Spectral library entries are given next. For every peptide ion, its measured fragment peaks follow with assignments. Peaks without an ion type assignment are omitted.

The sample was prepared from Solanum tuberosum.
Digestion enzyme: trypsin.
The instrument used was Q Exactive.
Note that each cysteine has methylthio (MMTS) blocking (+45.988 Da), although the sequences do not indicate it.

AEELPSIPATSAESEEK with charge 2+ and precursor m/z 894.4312
102.06 11 (immonium E), 173.09 35 (a2), 201.09 100 (b2), 215.14 7 (int. EL-CO), 243.13 8 (int. EL),
276.16 4 (y2), 302.13 4 (a3), 330.13 86 (b3), 369.21 3 (int. SIPA), 372.18 6 (int. EEL),
443.21 14 (b4), 492.23 10 (y4), 524.75 4 (y10++), 557.26 7 (int. PATSAE), 581.29 2 (y11++),
609.29 7 (b6-H2O), 621.27 5 (y5), 627.30 6 (b6), 673.32 3 (y13++), 692.31 5 (y6),
712.39 3 (a7), 722.37 4 (b7-H2O), 740.38 3 (b7), 779.34 7 (y7), 880.39 7 (y8),
951.43 4 (y9), 1030.47 6 (y10-H2O), 1048.48 88 (y10), 1161.56 4 (y11), 1248.60 4 (y12),
1327.64 3 (y13-H2O), 1345.65 37 (y13)
Posterior probability: 0.99

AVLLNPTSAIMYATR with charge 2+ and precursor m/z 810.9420
136.08 8 (immonium Y), 143.12 25 (a2), 171.11 70 (b2), 175.12 14 (y1), 228.13 12 (int. LN),
276.16 4 (y2), 284.20 76 (b3), 341.22 15 (int. LLN), 347.20 6 (y3), 357.18 6 (int. PTSA),
470.26 3 (int. PTSAI), 494.30 2 (b5-NH3), 510.27 10 (y4), 555.78 6 (y10++), 601.30 2 (int. PTSAIM),
641.31 14 (y5), 754.39 11 (y6), 825.43 10 (y7), 912.46 14 (y8), 1013.51 10 (y9),
1092.55 6 (y10-H2O), 1110.56 100 (y10), 1206.59 3 (y11-H2O), 1224.60 37 (y11), 1337.69 9 (y12)
Posterior probability: 0.99

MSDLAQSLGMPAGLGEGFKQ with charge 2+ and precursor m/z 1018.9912
104.05 35 (immonium M), 120.08 23 (immonium F), 191.09 7 (a2), 226.12 15 (int. PAG), 228.13 7 (int. GLG),
242.15 7 (int. AGL), 258.14 10 (y2-NH3), 275.17 36 (y2), 300.16 13 (int. DLA), 334.11 81 (b3),
391.16 10 (int. GEGF), 419.20 22 (a4), 422.24 6 (y3), 447.19 17 (b4), 479.26 25 (y4),
490.23 10 (a5), 500.22 12 (b5-H2O), 518.23 22 (b5), 525.27 16 (int. PAGLGE), 608.31 8 (y5),
646.29 7 (b6), 665.33 42 (y6), 733.31 6 (b7), 778.41 10 (y7), 835.43 27 (y8),
906.47 7 (y9), 985.51 9 (y10-H2O), 1003.52 100 (y10), 1134.56 11 (y11), 1191.58 36 (y12),
1304.67 12 (y13), 1391.70 15 (y14)
Posterior probability: 0.99

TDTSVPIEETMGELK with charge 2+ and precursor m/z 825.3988
102.05 6 (immonium E), 104.05 7 (immonium M), 189.09 19 (a2), 217.09 63 (b2), 318.13 17 (b3),
387.15 47 (b4-H2O), 405.17 9 (b4), 446.26 13 (y4), 476.24 8 (a5), 486.22 18 (b5-H2O),
504.23 6 (b5), 570.28 8 (int. PIEET), 573.79 7 (y10++), 577.30 10 (y5), 678.35 13 (y6),
701.32 5 (int. PIEETM), 807.39 9 (y7), 936.44 15 (y8), 1049.52 5 (y9), 1128.57 6 (y10-H2O),
1146.57 100 (y10)
Posterior probability: 0.99